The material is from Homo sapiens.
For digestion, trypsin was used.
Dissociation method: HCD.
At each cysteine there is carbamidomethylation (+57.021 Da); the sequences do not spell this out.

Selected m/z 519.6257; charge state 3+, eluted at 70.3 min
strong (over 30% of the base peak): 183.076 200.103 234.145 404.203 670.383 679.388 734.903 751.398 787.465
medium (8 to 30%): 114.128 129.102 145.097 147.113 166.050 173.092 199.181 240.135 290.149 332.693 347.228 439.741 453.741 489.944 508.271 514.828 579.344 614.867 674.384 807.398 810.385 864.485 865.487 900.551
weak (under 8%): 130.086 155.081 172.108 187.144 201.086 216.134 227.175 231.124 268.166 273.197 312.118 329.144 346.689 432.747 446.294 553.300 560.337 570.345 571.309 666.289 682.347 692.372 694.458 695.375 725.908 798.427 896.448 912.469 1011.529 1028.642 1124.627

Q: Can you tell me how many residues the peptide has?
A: Residues: 14.

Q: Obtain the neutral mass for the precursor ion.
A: Using (m/z − 1.00728) × 3, the mass is 1555.855 Da.

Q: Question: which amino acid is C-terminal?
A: Lysine, symbol K.

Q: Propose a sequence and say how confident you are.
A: AQEAEKLLNNVISK (high, 99%)

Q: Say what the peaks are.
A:
129.102: y1-H2O
130.086: y1-NH3
147.113: y1
172.108: a2
173.092: int. EA-CO
183.076: b2-NH3
199.181: int. LL-CO
200.103: b2
201.086: int. EA
216.134: y2-H2O
227.175: int. LL
234.145: y2
312.118: b3-NH3
329.144: b3
347.228: y3
446.294: y4
514.828: y9^2
560.337: y5
570.345: y10-H2O^2
579.344: y10^2
614.867: y11^2
670.383: y12-H2O^2
674.384: y6
679.388: y12^2
734.903: y13-NH3^2
787.465: y7
900.551: y8
1028.642: y9

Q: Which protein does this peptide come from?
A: BPI fold-containing family A member 2 (BPIFA2, Q96DR5), residues 78 to 91.

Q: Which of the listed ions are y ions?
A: y1, y2, y3, y4, y5, y6, y7, y8, y9, y10, y11 and y12.

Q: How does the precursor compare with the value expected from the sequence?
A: Referenced to the computed m/z of 519.6263, the error is -1.1 ppm.